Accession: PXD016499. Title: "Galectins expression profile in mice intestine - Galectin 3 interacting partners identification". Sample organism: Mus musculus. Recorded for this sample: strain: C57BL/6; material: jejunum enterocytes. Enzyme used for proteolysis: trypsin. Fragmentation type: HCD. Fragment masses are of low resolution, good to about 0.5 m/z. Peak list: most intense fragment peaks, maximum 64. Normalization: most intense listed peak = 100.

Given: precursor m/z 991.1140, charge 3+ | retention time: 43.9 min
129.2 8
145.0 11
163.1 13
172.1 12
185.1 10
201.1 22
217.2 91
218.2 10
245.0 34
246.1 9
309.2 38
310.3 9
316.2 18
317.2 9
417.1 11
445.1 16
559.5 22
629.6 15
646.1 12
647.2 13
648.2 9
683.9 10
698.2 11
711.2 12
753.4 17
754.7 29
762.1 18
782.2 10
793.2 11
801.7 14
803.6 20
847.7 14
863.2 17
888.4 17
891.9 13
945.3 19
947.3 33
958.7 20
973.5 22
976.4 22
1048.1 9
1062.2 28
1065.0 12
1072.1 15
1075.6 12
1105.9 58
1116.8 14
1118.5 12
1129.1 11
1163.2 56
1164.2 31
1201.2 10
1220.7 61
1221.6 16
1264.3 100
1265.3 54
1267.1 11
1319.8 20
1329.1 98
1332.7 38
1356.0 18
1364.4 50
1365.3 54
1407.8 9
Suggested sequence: MLAESDDSGDEESVSQTDKTELQSTLR
Estimated confidence: 99%
Chemical formula: C118H195N33O54S | Calculated mass: 2970.3248 Da | Mass error: -1.6 ppm | Intensity explained: 48% | Cleavages seen: 11 of 26 | Stretches of unproven order: M1-L2, G9-D10, E11-S13, V14-D18, T20-R27
Peak labels:
129.2 8 n/a
145.0 11 n/a
163.1 13 n/a
172.1 12 n/a
185.1 10 n/a
201.1 22 n/a
217.2 91 a2
218.2 10 n/a
245.0 34 b2
246.1 9 n/a
309.2 38 n/a
310.3 9 n/a
316.2 18 n/a
317.2 9 n/a
417.1 11 a4
445.1 16 b4
559.5 22 n/a
629.6 15 n/a
646.1 12 n/a
647.2 13 b6
648.2 9 n/a
683.9 10 b13 2+
698.2 11 n/a
711.2 12 n/a
753.4 17 n/a
754.7 29 n/a
762.1 18 b7
782.2 10 n/a
793.2 11 n/a
801.7 14 n/a
803.6 20 y14 2+
847.7 14 n/a
863.2 17 n/a
888.4 17 n/a
891.9 13 n/a
945.3 19 n/a
947.3 33 y8
958.7 20 n/a
973.5 22 n/a
976.4 22 y17 2+
1048.1 9 n/a
1062.2 28 y19 2+
1065.0 12 n/a
1072.1 15 n/a
1075.6 12 y9
1105.9 58 y20 2+
1116.8 14 n/a
1118.5 12 n/a
1129.1 11 n/a
1163.2 56 y21 2+
1164.2 31 n/a
1201.2 10 n/a
1220.7 61 y22 2+
1221.6 16 n/a
1264.3 100 y23 2+
1265.3 54 n/a
1267.1 11 n/a
1319.8 20 n/a
1329.1 98 y24 2+
1332.7 38 n/a
1356.0 18 n/a
1364.4 50 y25 2+
1365.3 54 n/a
1407.8 9 n/a